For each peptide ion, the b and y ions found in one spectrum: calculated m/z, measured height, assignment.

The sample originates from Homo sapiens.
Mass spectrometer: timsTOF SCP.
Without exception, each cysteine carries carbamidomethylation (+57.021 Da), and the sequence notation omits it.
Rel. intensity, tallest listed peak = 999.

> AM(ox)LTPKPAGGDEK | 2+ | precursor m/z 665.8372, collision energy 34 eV
(219.080,542) b2
(276.155,561) y2
(332.164,493) b3
(433.212,228) b4
(448.204,333) y4
(505.225,413) y5
(576.262,333) y6
(658.359,450) b6
(673.315,999) y7
(801.410,567) y8
(883.471,234) b9
(898.463,579) y9
(940.492,574) b10
(999.511,456) y10
(1055.519,592) b11
(1112.595,345) y11

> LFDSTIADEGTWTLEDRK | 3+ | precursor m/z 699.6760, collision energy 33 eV
(261.160,326) b2
(303.214,520) y2
(330.687,183) y5²⁺
(376.187,172) b3
(463.219,367) b4
(474.251,535) y7²⁺
(547.283,299) y4
(564.266,258) b5
(617.807,389) y10²⁺
(660.367,176) y5
(710.839,517) y12²⁺
(748.388,232) b7
(761.415,112) y6
(767.381,501) y13²⁺
(817.905,457) y14²⁺
(861.421,419) y15²⁺
(918.934,999) y16²⁺
(947.495,262) y7
(992.457,228) b9
(992.468,340) y17²⁺
(1234.606,172) y10
(1349.633,240) y11
(1420.670,228) y12

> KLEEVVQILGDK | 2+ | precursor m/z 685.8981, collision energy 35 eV
(319.161,999) y3
(371.229,512) b3
(432.245,413) y4
(545.329,666) y5
(599.340,697) b5
(772.456,469) y7
(826.467,419) b7
(871.525,382) y8
(1000.567,407) y9
(1109.656,290) b10
(1129.610,265) y10

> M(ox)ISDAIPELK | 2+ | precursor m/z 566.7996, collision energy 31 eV
(260.197,244) y2
(261.127,183) b2
(348.159,161) b3
(389.239,72) y3
(463.186,193) b4
(486.292,999) y4
(534.223,80) b5
(599.376,215) y5
(647.307,136) b6
(670.413,82) y6
(785.440,207) y7
(872.472,217) y8
(985.556,28) y9

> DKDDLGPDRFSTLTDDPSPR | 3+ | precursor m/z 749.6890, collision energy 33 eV
(359.156,394) b3
(456.257,722) y4
(474.183,372) b4
(571.283,255) y5
(587.267,860) b5
(674.312,948) b12²⁺
(696.349,795) y12²⁺
(730.854,817) b13²⁺
(787.358,401) y7
(830.900,729) y15²⁺
(838.892,489) b15²⁺
(896.405,737) b16²⁺
(900.442,350) y8
(944.955,561) y17²⁺
(1001.490,532) y9
(1002.469,999) y18²⁺

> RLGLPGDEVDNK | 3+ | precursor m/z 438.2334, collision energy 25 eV
(261.156,203) y2
(327.214,295) b3
(360.164,151) y6²⁺
(376.183,233) y3
(437.201,308) y8²⁺
(440.298,999) b4
(475.251,355) y4
(594.372,201) b6
(604.294,172) y5
(709.399,201) b7
(719.321,161) y6
(776.342,299) y7
(838.442,109) b8
(873.395,105) y8
(1052.537,115) b10

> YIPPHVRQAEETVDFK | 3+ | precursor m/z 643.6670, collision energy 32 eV
(277.155,416) b2
(294.181,659) y2
(409.208,545) y3
(609.324,500) y5
(729.870,840) y12²⁺
(760.896,613) b13²⁺
(778.397,795) y13²⁺
(818.410,840) b14²⁺
(826.923,999) y14²⁺